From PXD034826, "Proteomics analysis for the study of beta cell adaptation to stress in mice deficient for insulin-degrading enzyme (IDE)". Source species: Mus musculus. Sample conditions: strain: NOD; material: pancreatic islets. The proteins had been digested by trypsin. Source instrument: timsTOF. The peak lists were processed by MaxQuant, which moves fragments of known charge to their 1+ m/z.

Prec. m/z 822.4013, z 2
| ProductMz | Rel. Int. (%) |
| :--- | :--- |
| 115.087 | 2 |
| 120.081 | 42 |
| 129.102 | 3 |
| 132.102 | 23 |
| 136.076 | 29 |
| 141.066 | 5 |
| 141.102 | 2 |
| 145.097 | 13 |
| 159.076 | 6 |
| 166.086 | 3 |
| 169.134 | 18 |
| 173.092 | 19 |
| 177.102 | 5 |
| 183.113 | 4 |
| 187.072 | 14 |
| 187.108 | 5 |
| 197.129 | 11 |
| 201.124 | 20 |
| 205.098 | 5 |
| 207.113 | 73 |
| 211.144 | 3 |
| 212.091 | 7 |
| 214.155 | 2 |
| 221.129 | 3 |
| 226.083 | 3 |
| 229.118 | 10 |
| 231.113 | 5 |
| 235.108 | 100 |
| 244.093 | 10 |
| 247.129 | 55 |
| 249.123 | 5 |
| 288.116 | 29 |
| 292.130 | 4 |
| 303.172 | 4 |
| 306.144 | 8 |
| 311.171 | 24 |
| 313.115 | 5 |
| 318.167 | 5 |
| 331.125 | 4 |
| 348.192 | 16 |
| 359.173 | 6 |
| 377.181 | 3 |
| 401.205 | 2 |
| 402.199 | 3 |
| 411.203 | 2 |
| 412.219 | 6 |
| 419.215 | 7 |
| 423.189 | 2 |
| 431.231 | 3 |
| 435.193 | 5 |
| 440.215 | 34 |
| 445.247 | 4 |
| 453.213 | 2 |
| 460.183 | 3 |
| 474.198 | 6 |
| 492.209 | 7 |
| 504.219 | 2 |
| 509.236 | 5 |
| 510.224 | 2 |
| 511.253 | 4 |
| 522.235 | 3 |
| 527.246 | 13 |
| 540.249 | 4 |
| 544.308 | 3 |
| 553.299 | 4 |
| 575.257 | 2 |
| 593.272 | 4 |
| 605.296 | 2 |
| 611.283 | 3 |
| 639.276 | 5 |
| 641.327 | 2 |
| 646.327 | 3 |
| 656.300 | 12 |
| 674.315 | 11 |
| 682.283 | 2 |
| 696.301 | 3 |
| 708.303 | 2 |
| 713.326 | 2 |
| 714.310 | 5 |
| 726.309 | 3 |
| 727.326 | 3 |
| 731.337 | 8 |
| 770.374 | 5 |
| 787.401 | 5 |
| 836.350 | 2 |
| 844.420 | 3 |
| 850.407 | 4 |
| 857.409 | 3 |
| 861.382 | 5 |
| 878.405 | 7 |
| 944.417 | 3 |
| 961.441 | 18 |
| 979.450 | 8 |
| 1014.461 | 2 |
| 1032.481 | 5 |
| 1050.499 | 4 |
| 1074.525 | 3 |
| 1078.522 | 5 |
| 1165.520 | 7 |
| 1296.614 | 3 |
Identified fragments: y1 (132.102), y2 (247.129), y3 (318.167), y4 (419.215), y7 (770.374), y8 (857.409), y12 (1296.614), b2 (235.108), b3 (348.192), b4 (445.247), b5 (544.308), b7 (787.401), b10 (1078.522), y2-18 (229.118), y4-18 (401.205), y6-18 (605.296), b6-17 (641.327), a2 (207.113), internal TA-28 (145.097), internal AD-28 (159.076), internal PV-28 (169.134), internal TA (173.092), internal FG-28 (177.102), internal AD (187.072), internal PV (197.129), internal FG (205.098), internal LP (211.144), internal FT-28 (221.129), internal NE-18 (226.083), internal FT-18 (231.113), internal NE (244.093), internal FT (249.123), internal SFG (292.130), internal GFT (306.144), internal PVN (311.171), internal NES-18 (313.115), internal NES (331.125), internal GFTA (377.181), internal PVNE (440.215), internal FGFT (453.213), internal PVNES (527.246), internal PVNESF (674.315), immonium F (120.081), immonium Y (136.076)
Putative peptide: AYLPVNESFGFTADL (99%)
Formula: C77H110N16O24
Precursor mass error: +0.1 ppm
Intensity explained: 69%
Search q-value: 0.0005
Source protein: Elongation factor 2 (Eef2, P58252)
Taxon: Mus musculus
Observed mass: 1642.788 Da
Specificity: one end was not made by the enzyme